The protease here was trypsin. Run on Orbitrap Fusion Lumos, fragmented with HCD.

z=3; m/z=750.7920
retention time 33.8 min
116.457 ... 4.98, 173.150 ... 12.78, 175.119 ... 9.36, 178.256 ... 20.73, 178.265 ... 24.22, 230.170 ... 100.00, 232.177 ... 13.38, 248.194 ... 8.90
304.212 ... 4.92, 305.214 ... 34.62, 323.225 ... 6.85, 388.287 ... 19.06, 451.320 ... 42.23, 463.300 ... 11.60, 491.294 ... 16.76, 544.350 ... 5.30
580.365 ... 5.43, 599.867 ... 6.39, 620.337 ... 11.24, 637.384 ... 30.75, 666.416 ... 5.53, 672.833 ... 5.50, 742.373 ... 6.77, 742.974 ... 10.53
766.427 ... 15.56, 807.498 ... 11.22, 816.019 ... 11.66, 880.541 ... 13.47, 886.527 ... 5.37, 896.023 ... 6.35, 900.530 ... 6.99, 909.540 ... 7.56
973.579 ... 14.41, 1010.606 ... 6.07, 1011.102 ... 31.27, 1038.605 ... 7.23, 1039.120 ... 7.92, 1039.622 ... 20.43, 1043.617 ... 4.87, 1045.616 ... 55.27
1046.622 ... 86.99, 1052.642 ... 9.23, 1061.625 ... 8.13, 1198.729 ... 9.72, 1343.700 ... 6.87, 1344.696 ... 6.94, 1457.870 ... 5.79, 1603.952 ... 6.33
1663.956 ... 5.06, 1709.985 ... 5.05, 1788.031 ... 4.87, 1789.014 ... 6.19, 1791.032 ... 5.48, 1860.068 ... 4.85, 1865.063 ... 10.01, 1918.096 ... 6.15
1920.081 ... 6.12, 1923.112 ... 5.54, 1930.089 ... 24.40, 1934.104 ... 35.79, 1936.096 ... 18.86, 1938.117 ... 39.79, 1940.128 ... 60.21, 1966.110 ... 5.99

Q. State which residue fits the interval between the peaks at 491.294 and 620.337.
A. The match is glutamate (E): gap 129.043, residue mass 129.043.

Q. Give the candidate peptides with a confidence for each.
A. [TMTpro]-WEK[TMTpro]K[TMTpro]EGEK[TMTpro]
Posterior probability: 0.99

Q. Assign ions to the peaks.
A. y(1) +K[TMTpro] = 451.320, y(2) +E = 580.365, y(3) +G = 637.384, y(4) +E = 766.427, y(5) +K[TMTpro] = 1198.729, y(5)^2+ = 599.867, y(6)^2+ +K[TMTpro] = 816.019, y(6)^3+ = 544.350, y(7)^2+ +E = 880.541, b(1) +[TMTpro]-W = 491.294, b(2) +E = 620.337, b(3) +K[TMTpro] = 1052.642, b(4)^2+ +K[TMTpro] = 742.974, b(5)^2+ +E = 807.498, b(7)^2+ +GE = 900.530, a(1) = 463.300, cleaved tag = 305.214